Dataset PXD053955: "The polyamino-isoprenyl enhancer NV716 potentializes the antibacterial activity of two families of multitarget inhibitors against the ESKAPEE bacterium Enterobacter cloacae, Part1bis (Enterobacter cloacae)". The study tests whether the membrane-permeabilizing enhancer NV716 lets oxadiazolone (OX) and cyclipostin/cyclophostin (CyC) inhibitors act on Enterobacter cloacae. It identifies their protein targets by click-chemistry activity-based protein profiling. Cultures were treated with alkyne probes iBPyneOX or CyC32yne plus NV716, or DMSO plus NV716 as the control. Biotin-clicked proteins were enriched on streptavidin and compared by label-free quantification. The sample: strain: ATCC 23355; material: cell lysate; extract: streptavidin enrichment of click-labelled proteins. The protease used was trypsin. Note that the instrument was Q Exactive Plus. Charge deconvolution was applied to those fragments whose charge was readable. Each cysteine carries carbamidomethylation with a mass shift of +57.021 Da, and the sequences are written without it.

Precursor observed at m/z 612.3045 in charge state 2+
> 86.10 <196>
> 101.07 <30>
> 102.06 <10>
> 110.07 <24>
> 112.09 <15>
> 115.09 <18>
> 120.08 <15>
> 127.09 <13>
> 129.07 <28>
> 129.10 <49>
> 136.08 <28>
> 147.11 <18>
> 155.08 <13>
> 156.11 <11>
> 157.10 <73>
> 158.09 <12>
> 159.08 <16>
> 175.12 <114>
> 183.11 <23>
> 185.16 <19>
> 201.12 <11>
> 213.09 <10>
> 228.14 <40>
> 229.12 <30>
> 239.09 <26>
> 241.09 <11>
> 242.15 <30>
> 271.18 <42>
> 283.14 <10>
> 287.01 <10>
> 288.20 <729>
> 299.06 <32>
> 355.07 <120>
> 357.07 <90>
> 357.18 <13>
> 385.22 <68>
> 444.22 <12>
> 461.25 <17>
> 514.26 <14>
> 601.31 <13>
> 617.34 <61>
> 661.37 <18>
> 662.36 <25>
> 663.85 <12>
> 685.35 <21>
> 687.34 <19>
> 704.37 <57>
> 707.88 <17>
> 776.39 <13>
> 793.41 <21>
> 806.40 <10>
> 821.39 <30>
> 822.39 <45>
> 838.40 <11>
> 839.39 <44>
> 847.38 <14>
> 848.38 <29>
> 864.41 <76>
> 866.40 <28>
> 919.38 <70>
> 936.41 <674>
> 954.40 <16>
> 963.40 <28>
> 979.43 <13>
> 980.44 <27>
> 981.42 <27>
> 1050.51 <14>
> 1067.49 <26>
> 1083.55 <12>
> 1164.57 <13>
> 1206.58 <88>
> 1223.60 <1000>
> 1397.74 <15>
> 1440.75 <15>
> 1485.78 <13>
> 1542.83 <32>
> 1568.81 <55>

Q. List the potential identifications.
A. RIDESGYDIR
Chance of being right: 99%

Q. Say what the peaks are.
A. y1 175.12 | y2 288.20 | y7 839.39 | y9 1067.49 | b3 385.22 | b4 514.26 | b7 821.39 | b8 936.41 | y1-NH3 158.09 | y2-NH3 271.18 | b8-NH3 919.38 | prec 1223.60 | ID-CO internal 201.12 | ID internal 229.12 | L/I immonium 86.10 | E immonium 102.06 | R-NH3 immonium 112.09 | Y immonium 136.08

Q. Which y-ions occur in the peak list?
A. y1, y2, y7 and y9.